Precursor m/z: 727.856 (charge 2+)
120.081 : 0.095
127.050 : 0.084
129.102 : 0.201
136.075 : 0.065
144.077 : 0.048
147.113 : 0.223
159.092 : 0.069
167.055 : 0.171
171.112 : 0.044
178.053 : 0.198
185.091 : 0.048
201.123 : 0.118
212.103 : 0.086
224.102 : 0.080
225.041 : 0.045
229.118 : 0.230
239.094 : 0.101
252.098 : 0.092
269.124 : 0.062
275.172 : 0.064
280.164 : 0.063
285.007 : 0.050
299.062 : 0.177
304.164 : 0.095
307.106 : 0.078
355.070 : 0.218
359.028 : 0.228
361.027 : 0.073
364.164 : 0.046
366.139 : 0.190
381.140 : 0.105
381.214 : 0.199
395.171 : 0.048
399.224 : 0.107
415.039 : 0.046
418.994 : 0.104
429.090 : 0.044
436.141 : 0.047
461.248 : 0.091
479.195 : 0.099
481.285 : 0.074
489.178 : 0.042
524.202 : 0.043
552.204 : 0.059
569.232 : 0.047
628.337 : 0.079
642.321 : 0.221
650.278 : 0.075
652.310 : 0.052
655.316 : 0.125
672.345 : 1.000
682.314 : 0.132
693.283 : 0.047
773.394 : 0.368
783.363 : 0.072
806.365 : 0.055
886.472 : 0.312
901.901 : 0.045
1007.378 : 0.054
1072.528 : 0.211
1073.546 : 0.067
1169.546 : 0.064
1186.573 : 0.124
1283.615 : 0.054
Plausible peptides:
* (+57.02)-NPNGELTPNWQK - fair, 65%
* anything else - speculative, 35%
Neutral mass: 1453.697 Da
Fragment assignments:
  129.102 y1-H2O
  144.077 a1
  147.113 y1
  159.092 immonium W
  212.103 PN internal
  252.098 b2-NH3
  269.124 b2
  275.172 y2
  366.139 b3-NH3
  461.248 y3
  552.204 b5-NH3
  569.232 b5
  642.321 y11^2+
  655.316 y5-NH3
  672.345 y5
  682.314 b6
  773.394 y6
  783.363 b7
  886.472 y7
  1072.528 y9
  1169.546 y10-NH3
  1186.573 y10
  1283.615 y11

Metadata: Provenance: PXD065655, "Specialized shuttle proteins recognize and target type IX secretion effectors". The sample material stems from Flavobacterium johnsoniae. Conditions of this sample: strain: CJ1827 (streptomycin-resistant derivative of ATCC 17061); material: cell lysate; medium: Casitone Yeast Extract (CYE); extract: anti-GFP co-immunoprecipitation after DSSO cross-linking. Protease: trypsin. MS used: Q Exactive Plus. Multiply charged fragments may be listed at their singly charged m/z, since the data were charge-deconvoluted.